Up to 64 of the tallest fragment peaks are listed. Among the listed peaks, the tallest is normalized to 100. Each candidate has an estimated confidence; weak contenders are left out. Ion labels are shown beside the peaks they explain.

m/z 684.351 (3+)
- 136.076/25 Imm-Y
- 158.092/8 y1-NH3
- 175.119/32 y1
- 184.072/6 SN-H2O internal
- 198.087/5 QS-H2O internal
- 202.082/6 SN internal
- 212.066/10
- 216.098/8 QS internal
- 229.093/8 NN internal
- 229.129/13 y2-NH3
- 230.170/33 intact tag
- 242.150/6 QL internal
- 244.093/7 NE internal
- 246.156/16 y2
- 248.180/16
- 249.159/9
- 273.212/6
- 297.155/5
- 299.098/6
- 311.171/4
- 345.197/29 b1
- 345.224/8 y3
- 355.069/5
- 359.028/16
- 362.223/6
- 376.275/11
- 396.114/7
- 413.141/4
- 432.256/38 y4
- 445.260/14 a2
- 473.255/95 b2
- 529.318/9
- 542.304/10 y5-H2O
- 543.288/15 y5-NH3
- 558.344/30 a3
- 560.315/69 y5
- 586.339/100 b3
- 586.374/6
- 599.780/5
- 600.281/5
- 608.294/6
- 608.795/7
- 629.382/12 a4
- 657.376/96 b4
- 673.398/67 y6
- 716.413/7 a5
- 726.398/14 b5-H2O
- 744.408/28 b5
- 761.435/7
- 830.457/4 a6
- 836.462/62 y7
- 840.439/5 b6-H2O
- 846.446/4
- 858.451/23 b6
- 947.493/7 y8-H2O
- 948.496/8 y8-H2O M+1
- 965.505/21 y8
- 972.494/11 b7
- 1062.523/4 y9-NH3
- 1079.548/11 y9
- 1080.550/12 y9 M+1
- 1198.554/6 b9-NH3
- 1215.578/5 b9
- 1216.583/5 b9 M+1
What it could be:
#1 [+229.1629]-DQLASNNNEYIQSVAR, probability 99%
Modifications: a TMT 6/10/11-plex tag on the N-terminus
Theoretical neutral mass: 2050.0282 Da
Matched intensity: 86%
Backbone bonds with an ion: 15 of 15
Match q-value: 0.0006
Precursor neutral mass: 2050.031 Da
Order not shown by the fragments: none

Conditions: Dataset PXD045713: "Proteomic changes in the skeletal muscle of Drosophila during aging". Organism of origin: Drosophila melanogaster. Cleavage enzyme: trypsin. MS2 spectra: HCD, acquired on Orbitrap Fusion.